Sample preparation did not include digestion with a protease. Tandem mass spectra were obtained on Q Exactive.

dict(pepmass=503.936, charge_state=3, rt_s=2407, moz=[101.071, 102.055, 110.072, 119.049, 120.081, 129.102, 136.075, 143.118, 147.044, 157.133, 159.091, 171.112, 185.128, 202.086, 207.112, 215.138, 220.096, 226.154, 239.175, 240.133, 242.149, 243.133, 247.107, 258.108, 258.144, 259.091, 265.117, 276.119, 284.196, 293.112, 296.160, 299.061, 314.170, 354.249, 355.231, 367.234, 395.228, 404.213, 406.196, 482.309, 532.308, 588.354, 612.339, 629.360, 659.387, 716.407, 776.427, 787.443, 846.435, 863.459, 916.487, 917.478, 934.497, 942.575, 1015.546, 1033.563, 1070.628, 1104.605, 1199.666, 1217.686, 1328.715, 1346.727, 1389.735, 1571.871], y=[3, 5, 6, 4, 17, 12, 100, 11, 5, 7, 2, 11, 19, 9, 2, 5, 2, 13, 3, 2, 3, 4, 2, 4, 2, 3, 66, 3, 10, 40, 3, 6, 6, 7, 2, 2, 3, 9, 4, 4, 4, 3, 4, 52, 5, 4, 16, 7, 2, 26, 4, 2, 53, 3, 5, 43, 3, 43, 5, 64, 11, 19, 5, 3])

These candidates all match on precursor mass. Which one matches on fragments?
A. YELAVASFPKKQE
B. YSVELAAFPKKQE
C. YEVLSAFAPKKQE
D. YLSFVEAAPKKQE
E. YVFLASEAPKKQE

Answer: A
b and y ions with a match: 13 for A, 6 for B, 7 for C, 5 for D and 6 for E.

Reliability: almost certain, 99%
Ions assigned: Y immonium (136.08) | a2 (265.12) | y11 (1217.69) | y8 (934.50) | y5 (629.36) | y10 (1104.61) | y9 (1033.56) | b2 (293.11) | y7 (863.46) | y12 (1346.73) | internal LA (185.13) | F immonium (120.08) | y6 (776.43) | internal PK (226.15) | internal AV-CO (143.12) | internal AV (171.11) | y12-H2O (1328.72) | internal LAV (284.20) | y3 (404.21) | internal LA-CO (157.13) | internal PKK (354.25) | internal ELA (314.17) | internal EL-CO (215.14) | y11-H2O (1199.67) | E immonium (102.06) | y9-H2O (1015.55) | internal EL (243.13) | y5-NH3 (612.34) | y8-H2O (916.49) | b3 (406.20) | internal PKKQ (482.31) | y2-H2O (258.11) | y4 (532.31) | y2 (276.12) | y2-NH3 (259.09) | internal AVA (242.15) | internal ELA-H2O (296.16) | Q immonium (101.07) | internal LAVA (355.23) | y4-NH3++ (258.14) | y8-NH3 (917.48) | y7-NH3 (846.44)